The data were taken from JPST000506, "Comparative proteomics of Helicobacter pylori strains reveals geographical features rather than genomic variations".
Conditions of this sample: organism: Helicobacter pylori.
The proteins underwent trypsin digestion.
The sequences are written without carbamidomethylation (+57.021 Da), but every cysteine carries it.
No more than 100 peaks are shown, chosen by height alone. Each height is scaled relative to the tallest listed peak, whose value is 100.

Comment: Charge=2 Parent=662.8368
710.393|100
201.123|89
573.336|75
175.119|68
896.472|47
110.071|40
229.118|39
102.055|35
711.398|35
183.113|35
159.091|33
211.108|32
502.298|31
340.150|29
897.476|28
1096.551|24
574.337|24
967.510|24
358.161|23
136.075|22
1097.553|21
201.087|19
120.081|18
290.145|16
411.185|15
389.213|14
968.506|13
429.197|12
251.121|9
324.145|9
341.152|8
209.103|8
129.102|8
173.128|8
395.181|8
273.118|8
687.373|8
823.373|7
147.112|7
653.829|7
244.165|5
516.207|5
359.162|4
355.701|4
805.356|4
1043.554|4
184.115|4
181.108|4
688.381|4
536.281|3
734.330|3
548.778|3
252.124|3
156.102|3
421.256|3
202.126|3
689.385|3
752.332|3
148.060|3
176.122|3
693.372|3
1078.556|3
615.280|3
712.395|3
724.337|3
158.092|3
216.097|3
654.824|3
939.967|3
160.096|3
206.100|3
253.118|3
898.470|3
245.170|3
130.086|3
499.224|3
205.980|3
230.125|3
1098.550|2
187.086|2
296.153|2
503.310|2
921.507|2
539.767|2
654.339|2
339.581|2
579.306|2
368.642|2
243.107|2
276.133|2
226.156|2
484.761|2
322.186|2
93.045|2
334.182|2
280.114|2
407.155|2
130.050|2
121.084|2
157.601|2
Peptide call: EVEAWHALVDR (confidence 99%)
Modified residues: none
Chemical formula: C59H89N17O18
Theoretical neutral mass: 1323.6571 Da
Matched intensity: 81%
Cleavages seen: 9 of 10
Organism: Helicobacter pylori
Neutral mass: 1323.659 Da
Peak labels: a1 102.06, Imm-H 110.07, y1-NH3 158.09, Imm-W 159.09, Imm-W iso1 160.10, y1 175.12, y1 iso1 176.12, HA-CO internal 181.11, EA internal 201.09, a2 201.12, a2 iso1 202.13, HA internal 209.10, b2-H2O 211.11, b2 229.12, y2-NH3 273.12, y2 290.15, HAL internal 322.19, WH internal 324.15, b3-H2O 340.15, b3-H2O iso1 341.15, y6^2+ 355.70, b3 358.16, b3 iso1 359.16, y3 389.21, AWH internal 395.18, b4-H2O 411.19, HALV internal 421.26, b4 429.20, y4 502.30, y9^2+ 548.78, y5 573.34, y5 iso1 574.34, b5 615.28, precursor-H2O^2+ 653.83, y6-NH3 693.37, y6 710.39, y6 iso1 711.40, y6 iso2 712.40, a6 724.34, b6-H2O 734.33, b6 752.33, b7-H2O 805.36, b7 823.37, y7 896.47, y7 iso1 897.48, y8 967.51, y8 iso1 968.51, y9 1096.55, y9 iso1 1097.55, y9 iso2 1098.55